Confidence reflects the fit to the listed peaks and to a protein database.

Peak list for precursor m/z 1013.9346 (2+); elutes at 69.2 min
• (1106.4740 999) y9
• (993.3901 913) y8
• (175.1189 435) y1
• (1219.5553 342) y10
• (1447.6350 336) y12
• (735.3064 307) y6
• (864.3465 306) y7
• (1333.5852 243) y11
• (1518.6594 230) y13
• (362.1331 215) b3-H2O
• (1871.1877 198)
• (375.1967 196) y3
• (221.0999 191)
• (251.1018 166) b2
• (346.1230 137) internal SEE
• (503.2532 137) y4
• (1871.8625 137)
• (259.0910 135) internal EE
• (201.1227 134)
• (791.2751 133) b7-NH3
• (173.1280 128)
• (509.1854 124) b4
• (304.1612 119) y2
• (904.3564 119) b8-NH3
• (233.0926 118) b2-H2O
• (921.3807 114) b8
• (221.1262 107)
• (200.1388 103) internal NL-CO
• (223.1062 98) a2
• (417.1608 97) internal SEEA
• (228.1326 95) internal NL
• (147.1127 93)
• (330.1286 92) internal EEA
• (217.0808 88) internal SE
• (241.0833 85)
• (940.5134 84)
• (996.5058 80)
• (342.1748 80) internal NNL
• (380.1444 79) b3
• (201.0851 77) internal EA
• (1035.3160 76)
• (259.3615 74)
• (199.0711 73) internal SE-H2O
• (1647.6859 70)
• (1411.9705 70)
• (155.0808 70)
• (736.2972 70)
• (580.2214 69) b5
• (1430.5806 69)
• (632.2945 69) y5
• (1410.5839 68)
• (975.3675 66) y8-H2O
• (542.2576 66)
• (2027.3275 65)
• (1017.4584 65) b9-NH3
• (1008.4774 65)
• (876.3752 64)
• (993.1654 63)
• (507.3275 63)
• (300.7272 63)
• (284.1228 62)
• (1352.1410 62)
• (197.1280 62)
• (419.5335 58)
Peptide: YSEEANNLIEECEQAER
Probability correct: 0.99
Could also be: none
Chemical formula: C82H127N23O35S
Calculated monoisotopic mass: 2025.8586 Da
Mass error: -1.9 ppm
Explained intensity: 74%
Backbone bonds with an ion: 15 of 16
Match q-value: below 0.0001
Source protein: ERO1-like protein alpha (ERO1A, Q96HE7)

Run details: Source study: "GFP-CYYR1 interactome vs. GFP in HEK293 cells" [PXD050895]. Taxonomy: Homo sapiens. Sample conditions: strain: HEK293; material: cell lysate; extract: GFP-Trap affinity pull-down. Proteolytic enzyme: trypsin. The instrument in this experiment was Q Exactive HF-X; ions were fragmented by HCD.